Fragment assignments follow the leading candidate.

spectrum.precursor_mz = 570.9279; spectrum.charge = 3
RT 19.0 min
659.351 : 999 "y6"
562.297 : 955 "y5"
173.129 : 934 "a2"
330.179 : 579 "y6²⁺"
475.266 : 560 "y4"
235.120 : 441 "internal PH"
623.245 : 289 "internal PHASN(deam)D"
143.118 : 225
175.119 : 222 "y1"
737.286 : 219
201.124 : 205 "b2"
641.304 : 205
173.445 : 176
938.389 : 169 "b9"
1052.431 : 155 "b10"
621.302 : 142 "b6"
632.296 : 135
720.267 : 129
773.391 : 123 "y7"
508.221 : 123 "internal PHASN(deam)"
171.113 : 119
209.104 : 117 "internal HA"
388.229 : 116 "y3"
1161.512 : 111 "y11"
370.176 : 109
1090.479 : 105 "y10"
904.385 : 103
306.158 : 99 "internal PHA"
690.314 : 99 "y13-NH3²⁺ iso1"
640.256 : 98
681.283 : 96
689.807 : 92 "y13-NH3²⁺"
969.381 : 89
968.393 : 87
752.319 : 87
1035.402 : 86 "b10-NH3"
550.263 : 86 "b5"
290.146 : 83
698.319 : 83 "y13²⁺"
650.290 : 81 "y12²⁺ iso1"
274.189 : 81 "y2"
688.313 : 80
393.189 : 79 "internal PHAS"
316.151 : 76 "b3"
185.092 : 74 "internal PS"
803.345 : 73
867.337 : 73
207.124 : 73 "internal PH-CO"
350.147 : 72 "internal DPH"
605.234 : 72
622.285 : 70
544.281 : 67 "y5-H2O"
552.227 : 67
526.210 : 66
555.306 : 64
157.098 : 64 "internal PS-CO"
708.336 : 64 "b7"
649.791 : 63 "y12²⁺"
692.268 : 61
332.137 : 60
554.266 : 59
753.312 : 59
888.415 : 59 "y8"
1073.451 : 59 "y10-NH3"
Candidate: SLDPHASN(deam)DNPSSNVR
Confidence: very strong, 98%
Other possibilities: none found
Mods: deamidation on N8
Formula: C68H107N23O29
Calculated mass: 1709.7605 Da
Precursor error: +0.8 ppm
Explained intensity: 74%
Bonds covered: 14 of 15
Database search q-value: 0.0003
Source protein: ABC transporter, substrate-binding protein, family 5 (oppA3, D5RBV3)
Species: Fusobacterium nucleatum
Observed mass: 1709.762 Da
Stretches of unproven order: S1-L2

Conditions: Source species: Fusobacterium nucleatum subsp. nucleatum ATCC 23726. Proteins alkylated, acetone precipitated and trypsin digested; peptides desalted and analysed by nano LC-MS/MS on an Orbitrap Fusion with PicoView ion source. The sample: strain: ATCC 23726. Digestion: trypsin. Acquisition details: instrument Orbitrap Fusion, fragmentation HCD.